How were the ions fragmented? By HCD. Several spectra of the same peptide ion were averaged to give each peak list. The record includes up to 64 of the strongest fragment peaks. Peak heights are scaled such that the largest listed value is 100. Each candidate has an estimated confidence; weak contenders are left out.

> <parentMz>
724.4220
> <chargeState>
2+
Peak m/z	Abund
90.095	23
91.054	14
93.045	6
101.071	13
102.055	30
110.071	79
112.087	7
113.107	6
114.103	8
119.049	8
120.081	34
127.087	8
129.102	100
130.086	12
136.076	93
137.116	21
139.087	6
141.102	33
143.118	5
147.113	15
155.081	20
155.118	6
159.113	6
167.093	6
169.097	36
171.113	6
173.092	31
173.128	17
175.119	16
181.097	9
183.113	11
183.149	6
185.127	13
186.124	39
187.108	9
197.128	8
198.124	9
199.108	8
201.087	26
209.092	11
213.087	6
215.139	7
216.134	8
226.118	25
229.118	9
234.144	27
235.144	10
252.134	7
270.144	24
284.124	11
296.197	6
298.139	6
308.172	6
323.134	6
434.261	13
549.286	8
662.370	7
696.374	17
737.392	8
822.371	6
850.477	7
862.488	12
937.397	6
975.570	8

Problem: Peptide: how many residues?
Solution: Number of residues: 13.

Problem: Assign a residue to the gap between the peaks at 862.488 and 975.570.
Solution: A residue mass of 113.084, that of leucine or isoleucine (L/I), matches the observed gap of 113.082.

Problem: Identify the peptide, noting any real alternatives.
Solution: VSTK[Carbamidomethyl]LTVLDSLSK
Estimated confidence: 98%

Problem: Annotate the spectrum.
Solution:
ion	m/z
y1	147.113
y2	234.144
y4	434.261
y5	549.286
y6	662.370
y8	862.488
y9	975.570
b2	187.108
y1-H2O	129.102
y1-NH3	130.086
y2-H2O	216.134
b2-H2O	169.097
b3-H2O	270.144
a2	159.113
y2 M+1	235.144